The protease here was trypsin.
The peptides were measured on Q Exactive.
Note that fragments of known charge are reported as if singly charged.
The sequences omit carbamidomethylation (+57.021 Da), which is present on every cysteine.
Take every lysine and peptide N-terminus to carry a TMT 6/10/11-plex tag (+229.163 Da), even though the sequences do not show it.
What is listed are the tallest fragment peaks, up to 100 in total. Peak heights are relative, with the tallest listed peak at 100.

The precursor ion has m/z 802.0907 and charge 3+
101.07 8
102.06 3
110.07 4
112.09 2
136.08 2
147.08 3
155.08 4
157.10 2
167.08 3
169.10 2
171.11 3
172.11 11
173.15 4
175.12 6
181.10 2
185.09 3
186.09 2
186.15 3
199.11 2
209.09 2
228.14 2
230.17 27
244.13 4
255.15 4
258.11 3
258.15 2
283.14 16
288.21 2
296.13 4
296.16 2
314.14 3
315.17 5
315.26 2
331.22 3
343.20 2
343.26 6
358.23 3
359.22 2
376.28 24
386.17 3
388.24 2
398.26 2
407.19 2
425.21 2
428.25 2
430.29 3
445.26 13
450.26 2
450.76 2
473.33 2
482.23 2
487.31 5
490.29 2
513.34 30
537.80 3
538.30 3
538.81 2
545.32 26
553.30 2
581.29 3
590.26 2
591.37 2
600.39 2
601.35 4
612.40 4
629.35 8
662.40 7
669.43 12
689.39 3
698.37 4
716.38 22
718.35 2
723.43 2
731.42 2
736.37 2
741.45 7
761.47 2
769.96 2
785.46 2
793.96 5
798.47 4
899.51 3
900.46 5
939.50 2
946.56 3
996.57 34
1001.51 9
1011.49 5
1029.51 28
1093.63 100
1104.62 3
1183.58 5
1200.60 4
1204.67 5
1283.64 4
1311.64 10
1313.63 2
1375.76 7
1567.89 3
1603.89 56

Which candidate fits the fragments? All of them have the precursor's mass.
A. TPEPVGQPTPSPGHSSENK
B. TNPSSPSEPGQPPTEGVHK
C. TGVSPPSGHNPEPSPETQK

B
Matched b and y fragment ions: 2 for A, 18 for B and 5 for C.

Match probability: 0.99
Identified fragments: 1093.63 = y8+; 996.57 = y7+; 513.34 = y2+; 1029.51 = b8+; 230.17 = cleaved tag; 376.28 = y1+; 716.38 = b5+; 283.14 = internal PGQ; 445.26 = b2+; 669.43 = y4+; 1311.64 = b11+; 1001.51 = a8+; 101.07 = Imm-Q; 629.35 = b4+; 1375.76 = y11+; 1204.67 = y9-NH3+; 900.46 = b7+; 1011.49 = b8-H2O+; 1183.58 = b10+; 698.37 = b5-H2O+; 155.08 = internal PG; 296.13 = internal PSE-H2O; 110.07 = Imm-H; 601.35 = a4+; 798.47 = y5+; 612.40 = y3+; 1283.64 = a11+; 899.51 = y6+; 331.22 = b1+; 386.17 = internal NPSS; 538.30 = y8-H2O++; 167.08 = internal PS-H2O; 185.09 = internal PS; 171.11 = internal PT-CO; 314.14 = internal PSE; 581.29 = internal PPTEGV; 102.06 = Imm-E; 296.16 = internal PPT; 186.09 = internal GQ; 482.23 = internal PPTEG; 181.10 = internal PT-H2O; 199.11 = internal PT; 450.26 = y6++; 425.21 = internal PPTE; 157.10 = internal GV